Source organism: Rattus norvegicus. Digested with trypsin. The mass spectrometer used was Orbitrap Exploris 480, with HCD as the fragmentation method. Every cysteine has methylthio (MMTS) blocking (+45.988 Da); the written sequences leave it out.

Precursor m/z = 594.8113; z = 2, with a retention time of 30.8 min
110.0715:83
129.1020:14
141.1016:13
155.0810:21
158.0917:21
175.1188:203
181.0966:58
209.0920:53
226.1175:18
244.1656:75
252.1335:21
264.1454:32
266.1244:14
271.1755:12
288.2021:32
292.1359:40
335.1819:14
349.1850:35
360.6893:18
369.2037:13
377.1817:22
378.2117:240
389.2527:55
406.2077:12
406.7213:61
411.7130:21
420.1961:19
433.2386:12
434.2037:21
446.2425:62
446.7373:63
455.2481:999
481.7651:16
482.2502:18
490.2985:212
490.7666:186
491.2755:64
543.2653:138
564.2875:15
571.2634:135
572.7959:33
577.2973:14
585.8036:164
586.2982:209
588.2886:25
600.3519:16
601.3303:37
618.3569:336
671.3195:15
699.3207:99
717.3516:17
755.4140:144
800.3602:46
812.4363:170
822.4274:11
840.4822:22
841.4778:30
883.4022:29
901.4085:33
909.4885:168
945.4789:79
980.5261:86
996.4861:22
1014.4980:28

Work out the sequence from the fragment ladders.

Given a precursor m/z of 594.8113 and a charge of 2+, the neutral mass equals 1187.608 Da.

The y series goes from the C-terminus, and its starting value is water plus a proton (19.018):
y1 175.1188: +156.1010 = R
y2 288.2021: +113.0833 = L/I
y3 389.2527: +101.0506 = T
y4 490.2985: +101.0458 = T
y5 618.3569: +128.0584 = Q
y6 755.4140: +137.0571 = H
y7 812.4363: +57.0223 = G
y8 909.4885: +97.0522 = P
y9 980.5261: +71.0376 = A
Delta (MH+ - last y): 208.09 = a gap (could be A + H, in either order)

b ions in order from the N-terminus, measured from a proton (1.007):
b2 209.0920: +208.0847 = a gap (could be A + H, in either order)
b4 377.1817: +168.0897 = a gap (could be A + P, in either order)
b5 434.2037: +57.0220 = G
b6 571.2634: +137.0597 = H
b7 699.3207: +128.0573 = Q
b8 800.3602: +101.0395 = T
b9 901.4085: +101.0483 = T
b10 1014.4980: +113.0895 = L/I
Last b ion to whole peptide (MH+, less water): 156.11 = R

The steps fix <gap 208.0847>APGHQTTLR, where a mass stands for residues that they leave open. Each L may be isoleucine.

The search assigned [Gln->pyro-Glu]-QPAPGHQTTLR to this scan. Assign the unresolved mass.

The gap of 208.0847 is [Gln->pyro-Glu]-QP, calculated 208.085.
Whole peptide: calculated 1187.605 Da, measured 1187.608.

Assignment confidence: secure
Interpreted peaks: 175.1188 y1 | 288.2021 y2 | 389.2527 y3 | 490.2985 y4 | 618.3569 y5 | 755.4140 y6 | 378.2117 y6(2+) | 812.4363 y7 | 406.7213 y7(2+) | 909.4885 y8 | 455.2481 y8(2+) | 980.5261 y9 | 490.7666 y9(2+) | 209.0920 b2 | 377.1817 b4 | 434.2037 b5 | 571.2634 b6 | 699.3207 b7 | 800.3602 b8 | 901.4085 b9 | 1014.4980 b10 | 158.0917 y1-17 | 271.1755 y2-17 | 600.3519 y5-18 | 601.3303 y5-17 | 369.2037 y6-18(2+) | 446.2425 y8-18(2+) | 446.7373 y8-17(2+) | 481.7651 y9-18(2+) | 482.2502 y9-17(2+) | 883.4022 b9-18 | 996.4861 b10-18 | 181.0966 a2 | 252.1335 a3 | 349.1850 a4 | 406.2077 a5 | 543.2653 a6 | 585.8036 parent-18(2+) | 586.2982 parent-17(2+) | 155.0810 internal PG | 226.1175 internal APG | 266.1244 internal HQ | 420.1961 internal PGHQ | 588.2886 internal PAPGHQ | 110.0715 Imm-H